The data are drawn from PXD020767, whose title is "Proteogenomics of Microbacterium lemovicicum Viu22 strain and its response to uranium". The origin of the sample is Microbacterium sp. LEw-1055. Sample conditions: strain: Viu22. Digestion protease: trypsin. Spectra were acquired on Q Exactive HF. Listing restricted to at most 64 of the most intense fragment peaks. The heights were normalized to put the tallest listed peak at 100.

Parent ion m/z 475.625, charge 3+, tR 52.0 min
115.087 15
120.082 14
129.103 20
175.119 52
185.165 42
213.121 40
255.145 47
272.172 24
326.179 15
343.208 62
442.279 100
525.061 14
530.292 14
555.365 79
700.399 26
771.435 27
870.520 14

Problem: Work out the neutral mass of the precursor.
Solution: By the relation M = (m/z − 1.00728) × 3, M is 1423.853 Da.

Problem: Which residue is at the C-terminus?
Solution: Arginine [R].

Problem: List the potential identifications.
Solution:
* KGSGTVIGAVIVAPR | 0.99

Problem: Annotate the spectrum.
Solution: 442.279 is y4 | 555.365 is y5 | 343.208 is y3 | 175.119 is y1 | 255.145 is b3-H2O | 771.435 is b9 | 700.399 is b8 | 272.172 is y2 | 326.179 is y3-NH3 | 530.292 is b6

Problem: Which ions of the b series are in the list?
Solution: b6, b8 and b9.